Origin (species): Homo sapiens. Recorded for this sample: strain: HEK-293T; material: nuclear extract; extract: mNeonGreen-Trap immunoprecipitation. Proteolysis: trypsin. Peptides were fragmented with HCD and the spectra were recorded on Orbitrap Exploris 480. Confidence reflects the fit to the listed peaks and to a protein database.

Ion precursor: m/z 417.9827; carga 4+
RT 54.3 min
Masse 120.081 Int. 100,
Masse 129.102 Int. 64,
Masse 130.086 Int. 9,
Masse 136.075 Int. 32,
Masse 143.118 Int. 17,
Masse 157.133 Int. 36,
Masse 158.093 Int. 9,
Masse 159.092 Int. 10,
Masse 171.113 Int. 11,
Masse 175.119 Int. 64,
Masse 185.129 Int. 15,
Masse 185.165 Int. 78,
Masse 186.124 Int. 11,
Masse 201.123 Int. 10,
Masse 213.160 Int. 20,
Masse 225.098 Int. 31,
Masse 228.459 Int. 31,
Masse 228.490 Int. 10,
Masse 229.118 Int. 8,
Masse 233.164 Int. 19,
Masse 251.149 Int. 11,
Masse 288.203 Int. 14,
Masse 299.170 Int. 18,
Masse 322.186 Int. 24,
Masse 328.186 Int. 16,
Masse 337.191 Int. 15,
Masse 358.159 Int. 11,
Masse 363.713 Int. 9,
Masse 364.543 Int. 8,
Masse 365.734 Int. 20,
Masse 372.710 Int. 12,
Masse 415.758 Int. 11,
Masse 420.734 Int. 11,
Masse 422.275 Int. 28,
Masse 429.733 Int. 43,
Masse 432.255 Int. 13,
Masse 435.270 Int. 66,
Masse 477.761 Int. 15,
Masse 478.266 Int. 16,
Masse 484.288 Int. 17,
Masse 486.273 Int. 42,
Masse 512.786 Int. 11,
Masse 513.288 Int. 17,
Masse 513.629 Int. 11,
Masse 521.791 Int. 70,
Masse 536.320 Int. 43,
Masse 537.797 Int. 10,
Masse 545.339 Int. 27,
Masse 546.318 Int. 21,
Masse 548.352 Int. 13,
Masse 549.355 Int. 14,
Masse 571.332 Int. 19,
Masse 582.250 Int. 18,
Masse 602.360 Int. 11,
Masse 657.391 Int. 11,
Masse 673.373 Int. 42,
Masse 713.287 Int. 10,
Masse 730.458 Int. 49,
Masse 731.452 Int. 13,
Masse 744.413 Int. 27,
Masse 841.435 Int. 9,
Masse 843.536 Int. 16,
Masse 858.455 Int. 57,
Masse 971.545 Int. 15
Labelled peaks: 432.255 (y3); 545.339 (y4); 730.458 (y6); 365.734 (y6²⁺); 843.536 (y7); 422.275 (y7²⁺); 536.320 (y9²⁺); 657.391 (y11²⁺); 484.288 (y12³⁺); 513.288 (y13³⁺); 713.287 (b6); 129.102 (y1-H2O); 130.086 (y1-NH3)
Rank 1: MSHLEDILGKLREK - confident
Mods: none | Elemental formula: C72H125N21O22S | Theoretical neutral mass: 1667.9029 Da | Matched intensity: 21% | Cleavages seen: 9 of 13 | Order taken from the database: L4-E5, G9-K10, R12-K14
Looks chimeric with: IVALNAHTFLR/3 at m/z 418.92, with 175.119 (y1); 213.160 (b2); 288.203 (y2); 435.270 (y3); 673.373 (y5); 744.413 (y6); 858.455 (y7); 971.545 (y8)